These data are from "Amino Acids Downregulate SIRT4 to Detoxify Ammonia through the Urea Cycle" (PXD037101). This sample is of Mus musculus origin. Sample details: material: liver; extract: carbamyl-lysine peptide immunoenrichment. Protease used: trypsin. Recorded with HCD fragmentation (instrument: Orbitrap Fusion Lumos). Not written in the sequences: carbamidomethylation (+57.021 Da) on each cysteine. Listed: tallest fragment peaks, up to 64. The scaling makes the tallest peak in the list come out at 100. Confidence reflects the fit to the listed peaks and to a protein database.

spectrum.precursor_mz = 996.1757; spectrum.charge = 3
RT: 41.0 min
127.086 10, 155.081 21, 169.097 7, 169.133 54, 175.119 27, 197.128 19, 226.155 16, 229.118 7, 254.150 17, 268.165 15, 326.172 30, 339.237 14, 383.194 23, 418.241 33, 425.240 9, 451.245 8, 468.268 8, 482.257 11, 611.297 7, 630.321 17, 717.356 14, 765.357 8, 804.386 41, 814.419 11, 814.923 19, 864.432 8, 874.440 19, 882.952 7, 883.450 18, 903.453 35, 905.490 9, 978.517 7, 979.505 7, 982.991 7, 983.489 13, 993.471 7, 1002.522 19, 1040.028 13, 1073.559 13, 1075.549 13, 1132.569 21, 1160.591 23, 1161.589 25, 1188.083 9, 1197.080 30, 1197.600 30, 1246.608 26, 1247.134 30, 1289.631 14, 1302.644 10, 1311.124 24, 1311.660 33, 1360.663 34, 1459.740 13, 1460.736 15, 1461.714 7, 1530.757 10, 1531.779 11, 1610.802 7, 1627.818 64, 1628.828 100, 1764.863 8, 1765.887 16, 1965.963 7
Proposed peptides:
  IGPVEVENALAEHPAVAESAVVSSPDKDR (prob. 99%)
Mods: none; Precursor mass error: +0.3 ppm; Bonds covered: 16 of 28; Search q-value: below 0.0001; Protein: Acyl-coenzyme A synthetase ACSM1, mitochondrial (Acsm1, Q91VA0); Protein's organism: Mus musculus; Neutral mass: 2985.505 Da
Identified fragments: 175.119 is y1 | 254.150 is internal GPV | 268.165 is b3 | 326.172 is internal PVE | 383.194 is internal GPVE | 418.241 is y3 | 425.240 is internal PVEV | 630.321 is y5 | 717.356 is y6 | 804.386 is y7 | 814.419 is y16++ | 814.923 is y16++ isotope | 874.440 is y17-NH3++ | 882.952 is y17++ | 903.453 is y8 | 982.991 is y19++ | 983.489 is y19++ isotope | 1002.522 is y9 | 1073.559 is y10 | 1160.591 is y11 | 1161.589 is y11 isotope | 1188.083 is y23-NH3++ | 1289.631 is y12 | 1360.663 is y13 | 1459.740 is y14 | 1460.736 is y14 isotope | 1610.802 is y16-NH3 | 1627.818 is y16 | 1628.828 is y16 isotope